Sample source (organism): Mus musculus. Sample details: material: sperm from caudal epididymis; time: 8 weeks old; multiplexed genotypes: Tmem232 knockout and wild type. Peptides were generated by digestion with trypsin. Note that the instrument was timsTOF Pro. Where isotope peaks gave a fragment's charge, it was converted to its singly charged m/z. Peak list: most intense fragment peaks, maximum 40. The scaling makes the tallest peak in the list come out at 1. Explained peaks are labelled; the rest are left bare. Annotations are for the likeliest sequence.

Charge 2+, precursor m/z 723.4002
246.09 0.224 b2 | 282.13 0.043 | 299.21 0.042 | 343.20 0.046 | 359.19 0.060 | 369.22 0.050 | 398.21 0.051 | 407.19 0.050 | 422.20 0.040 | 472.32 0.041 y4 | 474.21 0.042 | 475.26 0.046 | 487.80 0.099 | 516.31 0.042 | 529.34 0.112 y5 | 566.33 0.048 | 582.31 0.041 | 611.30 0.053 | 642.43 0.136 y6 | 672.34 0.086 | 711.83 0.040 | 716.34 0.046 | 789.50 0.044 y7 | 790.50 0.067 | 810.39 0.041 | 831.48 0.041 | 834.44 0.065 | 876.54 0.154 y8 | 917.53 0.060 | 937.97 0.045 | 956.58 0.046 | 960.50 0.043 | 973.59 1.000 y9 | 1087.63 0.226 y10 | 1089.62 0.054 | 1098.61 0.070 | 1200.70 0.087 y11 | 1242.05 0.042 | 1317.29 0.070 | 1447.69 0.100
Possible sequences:
1) MNLNPSFLGIALR: almost certain
PTMs: none; Molecular formula: C65H108N18O17S; Precursor error: -0.1 ppm; Share of listed intensity explained: 55%; Bond coverage: 8 of 12; Protein match: Polyisoprenoid diphosphate/phosphate phosphohydrolase PLPP6 (Plpp6, Q9D4F2); Protein positions: 89-101; Organism: Mus musculus; Observed mass: 1444.786 Da; Residues the ladder does not order: M1-N2, I10-R13